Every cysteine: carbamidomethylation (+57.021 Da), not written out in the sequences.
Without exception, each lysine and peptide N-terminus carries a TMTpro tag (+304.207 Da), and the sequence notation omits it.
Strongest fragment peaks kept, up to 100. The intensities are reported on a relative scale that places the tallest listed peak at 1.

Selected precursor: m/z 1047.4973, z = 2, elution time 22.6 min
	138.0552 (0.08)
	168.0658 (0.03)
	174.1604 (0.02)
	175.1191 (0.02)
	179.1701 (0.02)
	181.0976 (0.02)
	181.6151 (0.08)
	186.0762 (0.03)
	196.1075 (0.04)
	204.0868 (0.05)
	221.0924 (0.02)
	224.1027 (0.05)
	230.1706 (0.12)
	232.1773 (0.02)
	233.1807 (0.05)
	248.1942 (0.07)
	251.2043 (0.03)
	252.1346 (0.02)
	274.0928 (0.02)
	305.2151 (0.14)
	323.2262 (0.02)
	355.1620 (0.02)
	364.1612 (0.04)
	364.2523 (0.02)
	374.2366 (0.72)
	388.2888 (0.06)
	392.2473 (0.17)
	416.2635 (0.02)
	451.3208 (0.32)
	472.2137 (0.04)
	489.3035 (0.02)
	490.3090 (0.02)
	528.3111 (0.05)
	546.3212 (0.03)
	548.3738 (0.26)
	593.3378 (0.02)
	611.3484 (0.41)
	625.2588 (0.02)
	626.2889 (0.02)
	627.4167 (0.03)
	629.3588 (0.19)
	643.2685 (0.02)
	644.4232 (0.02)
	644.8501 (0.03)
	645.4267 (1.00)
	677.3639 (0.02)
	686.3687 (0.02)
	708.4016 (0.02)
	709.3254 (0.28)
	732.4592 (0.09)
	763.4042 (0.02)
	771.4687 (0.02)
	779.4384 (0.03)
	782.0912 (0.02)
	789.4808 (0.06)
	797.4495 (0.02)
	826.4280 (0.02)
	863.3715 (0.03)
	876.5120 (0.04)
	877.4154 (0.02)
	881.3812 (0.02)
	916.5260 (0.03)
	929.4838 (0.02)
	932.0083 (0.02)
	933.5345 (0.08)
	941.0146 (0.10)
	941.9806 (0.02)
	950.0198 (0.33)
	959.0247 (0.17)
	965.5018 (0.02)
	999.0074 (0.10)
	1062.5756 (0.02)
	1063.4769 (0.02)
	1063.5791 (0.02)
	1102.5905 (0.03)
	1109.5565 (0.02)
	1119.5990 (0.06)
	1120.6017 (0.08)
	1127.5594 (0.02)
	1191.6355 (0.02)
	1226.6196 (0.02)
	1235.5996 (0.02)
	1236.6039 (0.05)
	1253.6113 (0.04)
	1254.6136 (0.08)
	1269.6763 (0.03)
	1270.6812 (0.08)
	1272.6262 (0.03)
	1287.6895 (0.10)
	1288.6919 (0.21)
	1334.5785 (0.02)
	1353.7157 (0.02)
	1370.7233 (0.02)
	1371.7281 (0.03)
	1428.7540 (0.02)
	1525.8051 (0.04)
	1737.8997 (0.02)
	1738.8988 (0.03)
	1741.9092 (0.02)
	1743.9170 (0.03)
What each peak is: 645.4267 (y3), 451.3208 (y1), 709.3254 (b4-H3PO4), 548.3738 (y2), 305.2151 (whole tag), 1287.6895 (y11), 732.4592 (y4), 933.5345 (y7), 789.4808 (y5), 1119.5990 (y9), 528.3111 (b3-H3PO4), 472.2137 (b1), 876.5120 (y6), 627.4167 (y3-H2O), 1269.6763 (y11-H2O), 626.2889 (b3), 355.1620 (PAGE internal), 877.4154 (b6-H3PO4), 771.4687 (y5-H2O), 1063.4769 (b8-H3PO4), 1063.5791 (y8 M+1), 1370.7233 (y12-H3PO4), 1062.5756 (y8)
Peptide call: S[Phospho]PGT[Phospho]PAGEGSGSPPK
Match confidence: 99%
Chemical formula: C71[13C]14H140N18[15N]4O34P2 | Calculated monoisotopic mass: 2092.9729 Da | Mass error: +3.4 ppm | Explained intensity: 38% | Backbone bonds with an ion: 12 of 14 | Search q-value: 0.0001 | Protein's organism: Mus musculus | Measured neutral mass: 2092.980 Da | Order not shown by the fragments: P2-G3, P5-A6

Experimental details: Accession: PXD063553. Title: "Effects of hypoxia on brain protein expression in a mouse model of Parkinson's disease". Sample from Mus musculus. Sample conditions: strain: C57BL/6J; material: substantia nigra; extract: phosphopeptide enrichment (Fe-NTA); method: TMTpro multiplex, Orbitrap LC-MS/MS; mixed conditions: alpha-synuclein monomer or preformed fibril injection, normoxia (21% oxygen) or hypoxia (11% oxygen). Cleavage enzyme: trypsin. The fragmentation method was HCD.